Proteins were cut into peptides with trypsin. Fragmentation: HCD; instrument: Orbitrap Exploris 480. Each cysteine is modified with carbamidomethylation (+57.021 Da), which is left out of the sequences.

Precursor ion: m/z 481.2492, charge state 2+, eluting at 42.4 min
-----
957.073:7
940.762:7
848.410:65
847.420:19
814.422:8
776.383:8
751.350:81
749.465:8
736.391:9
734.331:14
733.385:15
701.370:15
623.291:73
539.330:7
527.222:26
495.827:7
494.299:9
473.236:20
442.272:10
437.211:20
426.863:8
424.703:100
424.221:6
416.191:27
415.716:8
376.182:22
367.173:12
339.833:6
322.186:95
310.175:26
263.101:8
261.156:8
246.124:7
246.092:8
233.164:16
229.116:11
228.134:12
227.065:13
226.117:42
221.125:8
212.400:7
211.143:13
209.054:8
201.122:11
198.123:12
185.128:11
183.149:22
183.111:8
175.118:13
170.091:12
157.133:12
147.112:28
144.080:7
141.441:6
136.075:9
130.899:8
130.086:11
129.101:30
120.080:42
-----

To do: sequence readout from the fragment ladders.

From precursor m/z 481.2492 and charge 2+, the neutral mass comes to 960.484 Da.

y series, C-terminal end first, starting from the mass of water plus a proton (19.018):
y1 175.118: +156.100 = R
y2 322.186: +147.068 = F
y3 437.211: +115.025 = D
y4 623.291: +186.080 = W
y5 751.350: +128.059 = Q
y6 848.410: +97.060 = P
Remaining mass between the last y ion and MH+: 113.08 = L/I

The matching peptide is LPQWDFR; 960.482 Da is its calculated mass. These steps cannot tell L from I.

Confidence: 0.99
Peak labels: y6^2+ = 424.703; y2 = 322.186; y5 = 751.350; y4 = 623.291; y6 = 848.410; immonium F = 120.080; int(PQ) = 226.117; y6-NH3^2+ = 416.191; int(PQWD) = 527.222; a2 = 183.149; y5^2+ = 376.182; y3 = 437.211; y5-NH3 = 734.331; y1 = 175.118; b2 = 211.143; int(PQ-CO) = 198.123; y5-H2O^2+ = 367.173; int(DF) = 263.101